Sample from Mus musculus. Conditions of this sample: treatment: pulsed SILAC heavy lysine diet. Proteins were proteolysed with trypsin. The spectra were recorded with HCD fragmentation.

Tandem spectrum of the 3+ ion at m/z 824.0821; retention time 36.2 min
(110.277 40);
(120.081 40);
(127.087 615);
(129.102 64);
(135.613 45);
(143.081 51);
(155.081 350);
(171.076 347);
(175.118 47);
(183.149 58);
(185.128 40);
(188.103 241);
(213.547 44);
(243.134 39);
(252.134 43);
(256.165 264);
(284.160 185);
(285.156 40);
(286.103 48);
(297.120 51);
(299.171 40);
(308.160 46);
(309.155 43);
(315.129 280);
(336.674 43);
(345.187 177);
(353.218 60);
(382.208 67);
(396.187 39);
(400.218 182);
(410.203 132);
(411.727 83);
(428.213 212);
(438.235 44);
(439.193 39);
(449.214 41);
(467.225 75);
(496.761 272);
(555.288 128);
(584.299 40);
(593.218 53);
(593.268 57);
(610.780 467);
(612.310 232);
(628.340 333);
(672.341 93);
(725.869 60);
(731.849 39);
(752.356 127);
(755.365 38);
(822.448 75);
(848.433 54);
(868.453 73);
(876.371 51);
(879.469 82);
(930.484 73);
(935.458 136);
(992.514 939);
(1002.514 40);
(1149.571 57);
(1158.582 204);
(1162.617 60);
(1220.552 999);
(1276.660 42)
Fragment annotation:
y10	992.514
a2	127.087
b2	155.081
internal-P[Oxidation]G	171.076
internal-GSP[Oxidation]G	315.129
y10++	496.761
y6	612.310
y25++	1158.582
internal-GLP[Oxidation]	284.160
y3	345.187
internal-PPGSA	410.203
y5	555.288
y8++	411.727
y9	879.469
y8	822.448
b6	467.225
y19++	930.484
y12	1162.617
b8-H2O	593.268
y25-H2O++	1149.571
internal-P[Oxidation]G-CO	143.081
y1	175.118
internal-P[Oxidation]GPIG	438.235
b3	252.134
b4	309.155
y13	1276.660
b6-H2O	449.214
internal-P[Oxidation]GK	299.171
y21++	1002.514
internal-P[Oxidation]GKDGL	584.299
internal-GLN	285.156
b5	396.187
Ranking:
1) GPPGSAGSP[Oxidation]GKDGLNGLP[Oxidation]GPIGPP[Oxidation]GP[Oxidation]R (0.60)
2) GPPGSAGSP[Oxidation]GKDGLNGLP[Oxidation]GPIGP[Oxidation]P[Oxidation]GPR (0.10)
The doubt is over which residue is modified.
Neutral mass: 2469.224 Da